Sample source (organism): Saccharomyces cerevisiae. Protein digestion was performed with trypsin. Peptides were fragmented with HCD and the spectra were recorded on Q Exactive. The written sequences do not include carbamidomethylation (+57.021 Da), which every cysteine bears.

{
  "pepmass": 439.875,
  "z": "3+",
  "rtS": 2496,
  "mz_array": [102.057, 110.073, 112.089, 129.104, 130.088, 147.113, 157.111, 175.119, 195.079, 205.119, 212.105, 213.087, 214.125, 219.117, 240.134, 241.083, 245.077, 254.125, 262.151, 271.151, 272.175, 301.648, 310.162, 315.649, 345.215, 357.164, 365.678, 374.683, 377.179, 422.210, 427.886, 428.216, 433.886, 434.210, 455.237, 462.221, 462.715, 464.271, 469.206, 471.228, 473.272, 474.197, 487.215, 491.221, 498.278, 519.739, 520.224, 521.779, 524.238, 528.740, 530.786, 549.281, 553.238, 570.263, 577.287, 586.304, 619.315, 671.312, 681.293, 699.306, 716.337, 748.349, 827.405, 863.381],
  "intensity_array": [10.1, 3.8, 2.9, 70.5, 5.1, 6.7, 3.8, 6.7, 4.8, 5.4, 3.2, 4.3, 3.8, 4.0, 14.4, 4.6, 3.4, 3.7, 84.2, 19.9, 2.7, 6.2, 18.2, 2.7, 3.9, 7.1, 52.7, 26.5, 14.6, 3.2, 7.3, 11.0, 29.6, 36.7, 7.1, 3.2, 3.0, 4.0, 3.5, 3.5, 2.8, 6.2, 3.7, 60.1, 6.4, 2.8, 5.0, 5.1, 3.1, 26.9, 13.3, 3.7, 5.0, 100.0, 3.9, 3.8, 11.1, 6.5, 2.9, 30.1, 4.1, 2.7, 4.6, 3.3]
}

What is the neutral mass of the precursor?
(m/z − 1.00728) × 3 = 1316.603 Da.

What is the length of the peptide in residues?
Peptide length = 11 residues.

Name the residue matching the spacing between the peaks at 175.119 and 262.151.
Gap: 87.032 | Match: serine (S) | Residue mass: 87.032

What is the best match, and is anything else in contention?
RNPSDEKNDSR (high)

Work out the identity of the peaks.
b5	570.263
y2	262.151
y4	491.221
y6-H2O²⁺	365.678
b6	699.306
b9²⁺	528.740
y6²⁺	374.683
b2	271.151
y5²⁺	310.162
y3	377.179
y5	619.315
b4	455.237
y1	175.119
a6	671.312
y5-NH3²⁺	301.648
y4-NH3	474.197
b9-NH3²⁺	520.224
b5-NH3	553.238
b7	827.405
b4-H2O²⁺	219.117
internal DEKN	487.215
b2-NH3	254.125
b8²⁺	471.228
internal DE	245.077
y7	863.381
b8-H2O²⁺	462.221
internal NP	212.105
y9²⁺	524.238
b8-NH3²⁺	462.715
b6-H2O	681.293
b9-H2O²⁺	519.739

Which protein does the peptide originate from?
Transposon Ty1-BR Gag polyprotein (TY1A-BR, Q12217), residues 362 to 372 (other genes whose proteins hold it: 26).

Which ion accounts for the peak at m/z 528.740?
The ion observed at m/z 528.740 is b9²⁺. It represents the first 9 residues (RNPSDEKND), charge 2+.

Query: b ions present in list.
b2, b4, b5, b6, b7, b8 and b9.

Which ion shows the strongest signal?
Peak at m/z 570.263, assigned b5: the first 5 residues (RNPSD), charge 1+.